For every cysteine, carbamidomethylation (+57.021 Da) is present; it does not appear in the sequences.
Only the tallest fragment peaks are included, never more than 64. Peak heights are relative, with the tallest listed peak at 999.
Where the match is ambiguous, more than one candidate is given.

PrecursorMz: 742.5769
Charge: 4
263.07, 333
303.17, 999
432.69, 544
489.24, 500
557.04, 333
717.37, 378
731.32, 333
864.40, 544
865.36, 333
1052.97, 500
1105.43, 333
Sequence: DSGQNDLIDEDTRDMLEGVM[Oxidation]DIADQR (prob. 45%) / DSGQNDLIDEDTRDM[Oxidation]LEGVMDIADQR (prob. 15%) / anything else (prob. 40%)
Positional isomers that this scan does not fully resolve.
Labelled peaks for the first candidate: 303.17 y2, 432.69 y7²⁺, 489.24 y4, 717.37 y6, 864.40 y7

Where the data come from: organism=Escherichia coli. Recorded for this sample: extract: phosphopeptide enrichment. Digest: trypsin. Instrument used: TripleTOF 5600.